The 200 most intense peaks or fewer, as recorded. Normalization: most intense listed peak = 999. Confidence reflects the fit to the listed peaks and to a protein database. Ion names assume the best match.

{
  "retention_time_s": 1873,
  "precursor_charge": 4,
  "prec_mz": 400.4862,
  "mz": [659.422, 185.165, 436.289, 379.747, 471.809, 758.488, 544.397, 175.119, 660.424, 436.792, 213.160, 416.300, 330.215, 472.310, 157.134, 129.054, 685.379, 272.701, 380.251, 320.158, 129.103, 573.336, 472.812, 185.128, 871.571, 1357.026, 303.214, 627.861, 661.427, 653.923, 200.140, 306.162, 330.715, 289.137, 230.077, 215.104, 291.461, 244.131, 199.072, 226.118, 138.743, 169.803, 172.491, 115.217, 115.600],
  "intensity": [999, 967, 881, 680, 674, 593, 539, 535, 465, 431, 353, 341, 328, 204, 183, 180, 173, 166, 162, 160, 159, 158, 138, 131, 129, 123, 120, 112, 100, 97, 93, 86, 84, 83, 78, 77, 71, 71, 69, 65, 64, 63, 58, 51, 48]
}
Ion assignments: 175.119: y1 | 303.214: y2 | 416.300: y3 | 544.397: y4 | 272.701: y4++ | 659.422: y5 | 330.215: y5++ | 758.488: y6 | 379.747: y6++ | 871.571: y7 | 436.289: y7++ | 471.809: y8++ | 213.160: b2 | 200.140: y3-NH3++ | 627.861: y11-NH3++ | 685.379: y12-NH3++ | 185.165: a2 | 157.134: int. AL-CO | 185.128: int. AL | 215.104: int. VD | 230.077: int. DN | 244.131: int. DK | 330.715: y5++ iso1 | 380.251: y6++ iso1 | 436.792: y7++ iso1 | 472.310: y8++ iso1 | 472.812: y8++ iso2 | 660.424: y5 iso1 | 661.427: y5 iso2
Proposed peptide: LVDNNTALVDKLKR
Confidence: confident, 99%
Alternatives: none in contention
Modifications: none
Intensity explained: 86%
Organism: Homo sapiens
Measured neutral mass: 1597.916 Da
Order taken from the database: L1-V2, D3-T6

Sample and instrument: Sample species: Homo sapiens. Protease used: trypsin. Fragmentation used: HCD.